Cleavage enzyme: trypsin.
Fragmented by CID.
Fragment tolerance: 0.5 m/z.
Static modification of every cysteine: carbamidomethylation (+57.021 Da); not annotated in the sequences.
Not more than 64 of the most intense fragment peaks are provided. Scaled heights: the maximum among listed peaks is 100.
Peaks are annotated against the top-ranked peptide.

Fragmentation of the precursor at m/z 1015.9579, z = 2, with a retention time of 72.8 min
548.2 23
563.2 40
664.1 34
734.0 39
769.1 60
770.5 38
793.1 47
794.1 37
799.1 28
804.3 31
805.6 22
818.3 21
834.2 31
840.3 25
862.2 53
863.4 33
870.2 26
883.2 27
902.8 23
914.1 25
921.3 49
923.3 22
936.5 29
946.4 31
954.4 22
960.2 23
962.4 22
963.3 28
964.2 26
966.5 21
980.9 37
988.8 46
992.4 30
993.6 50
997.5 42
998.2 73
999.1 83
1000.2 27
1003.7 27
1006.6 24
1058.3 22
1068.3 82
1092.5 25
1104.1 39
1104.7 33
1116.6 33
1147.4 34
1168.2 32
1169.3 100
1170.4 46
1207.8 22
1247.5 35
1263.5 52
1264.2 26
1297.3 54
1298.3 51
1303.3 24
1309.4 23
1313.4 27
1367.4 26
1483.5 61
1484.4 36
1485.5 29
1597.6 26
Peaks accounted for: y5 at 563.2; y6 +T at 664.1; y7 +E at 793.1; y8 +Q at 921.3; y9 +F at 1068.3; y10 +T at 1169.3; y11 +Q at 1297.3; y12 +W at 1483.5; y13++ +I at 799.1; b5 at 548.2; b6 +W at 734.0; b7 +Q at 862.2; b8 +T at 963.3; b11 +FQE at 1367.4; precursor-H2O++ at 1006.6; b7 M+1 at 863.4; y10 M+1 at 1170.4; y11 M+1 at 1298.3; y12 M+1 at 1484.4
Sequence: ATDFIWQTFQETSDADR
Reliability: very strong
Other candidates: none in contention
Formula: C89H127N23O32 | Theoretical neutral mass: 2029.9017 Da | Precursor error: -0.2 ppm | Intensity explained: 37% | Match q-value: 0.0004